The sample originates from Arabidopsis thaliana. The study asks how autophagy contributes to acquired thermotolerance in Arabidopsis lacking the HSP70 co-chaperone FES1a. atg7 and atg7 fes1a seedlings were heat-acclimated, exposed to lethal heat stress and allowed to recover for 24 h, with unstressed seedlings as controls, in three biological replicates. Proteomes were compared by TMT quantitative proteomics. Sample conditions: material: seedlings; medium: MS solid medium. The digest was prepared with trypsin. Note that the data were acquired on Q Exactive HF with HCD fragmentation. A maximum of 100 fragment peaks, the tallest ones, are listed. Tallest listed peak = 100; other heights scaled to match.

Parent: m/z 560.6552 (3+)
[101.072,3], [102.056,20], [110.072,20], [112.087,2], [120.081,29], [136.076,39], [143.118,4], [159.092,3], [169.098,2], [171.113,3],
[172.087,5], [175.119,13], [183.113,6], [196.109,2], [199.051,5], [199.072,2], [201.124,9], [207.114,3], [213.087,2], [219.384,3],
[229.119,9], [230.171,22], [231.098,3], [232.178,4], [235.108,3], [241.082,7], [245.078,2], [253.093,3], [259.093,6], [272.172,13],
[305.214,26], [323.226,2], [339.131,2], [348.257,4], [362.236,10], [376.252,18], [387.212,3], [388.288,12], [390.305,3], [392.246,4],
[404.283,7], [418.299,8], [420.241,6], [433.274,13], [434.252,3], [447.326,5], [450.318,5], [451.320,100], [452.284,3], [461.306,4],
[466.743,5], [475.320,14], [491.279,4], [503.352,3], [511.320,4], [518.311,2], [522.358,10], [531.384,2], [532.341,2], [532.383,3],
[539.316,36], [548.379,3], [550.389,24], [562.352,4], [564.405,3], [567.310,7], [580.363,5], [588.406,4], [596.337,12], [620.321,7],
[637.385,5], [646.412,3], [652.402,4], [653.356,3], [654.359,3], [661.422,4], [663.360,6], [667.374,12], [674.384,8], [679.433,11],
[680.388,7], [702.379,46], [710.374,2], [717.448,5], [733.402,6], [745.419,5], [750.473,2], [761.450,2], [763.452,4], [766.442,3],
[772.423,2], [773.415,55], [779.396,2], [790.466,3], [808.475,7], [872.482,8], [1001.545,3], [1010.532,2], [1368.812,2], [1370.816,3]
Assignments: 451.320: y1 +K[+304.2071], 550.389: y2 +V, 679.433: y3 +E, 808.475: y4 +E, 376.252: b1 +[+304.2071]-A, 539.316: b2 +Y, 702.379: b3 +Y, 773.415: b4 +A, 872.482: b5 +V, 661.422: y3-H2O, 790.466: y4-H2O, 348.257: a1, 511.320: a2, 674.384: a3, 745.419: a4, 143.118: int. AV-CO, 171.113: int. AV, 201.124: int. VE-CO, 207.114: int. YA-CO, 229.119: int. VE, 231.098: int. EE-CO, 235.108: int. YA, 241.082: int. EE-H2O, 259.093: int. EE, 102.056: immonium E, 136.076: immonium Y, 305.214: whole tag
Matches: {"[+304.2071]-AYYAVEEVK[+304.2071]": "confident"}
Modified residues: a TMTpro tag on the N-terminus and a TMTpro tag on K9
Molecular formula: C66[13C]14H124N12[15N]4O22
Calculated mass: 1678.9427 Da
Mass error: +0.6 ppm
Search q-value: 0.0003